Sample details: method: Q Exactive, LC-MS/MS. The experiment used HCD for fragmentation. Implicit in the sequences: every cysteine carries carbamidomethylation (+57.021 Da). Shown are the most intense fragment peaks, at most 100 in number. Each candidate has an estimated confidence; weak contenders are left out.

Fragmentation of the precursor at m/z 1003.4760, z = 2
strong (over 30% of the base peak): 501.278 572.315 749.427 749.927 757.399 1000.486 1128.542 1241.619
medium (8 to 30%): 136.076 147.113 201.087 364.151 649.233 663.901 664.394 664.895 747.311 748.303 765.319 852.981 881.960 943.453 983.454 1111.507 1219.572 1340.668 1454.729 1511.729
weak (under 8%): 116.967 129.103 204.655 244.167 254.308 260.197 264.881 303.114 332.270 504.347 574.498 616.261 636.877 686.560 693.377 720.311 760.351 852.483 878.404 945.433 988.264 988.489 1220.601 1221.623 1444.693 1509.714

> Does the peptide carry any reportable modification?
No modifications to list.

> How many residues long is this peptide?
19 residues.

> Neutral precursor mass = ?
Evaluating 2 × (m/z − 1.00728) gives 2004.937 Da.

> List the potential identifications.
  EAYMGNVLQGGEGQAPTRQ, 99%

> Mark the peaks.
imm. Y 136.076, b2 201.087, MGN internal 303.114, b3 364.151, y4 501.278, y5 572.315, b6-NH3 649.233, b7-H2O 747.311, b7-NH3 748.303, y7 757.399, b7 765.319, b8 878.404, y9 943.453, y10-NH3 983.454, y10 1000.486, y11-NH3 1111.507, y11 1128.542, y12 1241.619, y13 1340.668, y14 1454.729, y15 1511.729

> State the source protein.
Acetyl-CoA acetyltransferase, mitochondrial (ACAT1, P24752), residues 88 to 106.

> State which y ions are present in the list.
y4, y5, y7, y9, y10, y11, y12, y13, y14 and y15.

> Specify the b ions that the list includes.
b2, b3, b7 and b8.

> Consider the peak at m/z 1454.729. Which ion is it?
The ion y14 accounts for m/z 1454.729: the last 14 residues (NVLQGGEGQAPTRQ), charge 1+.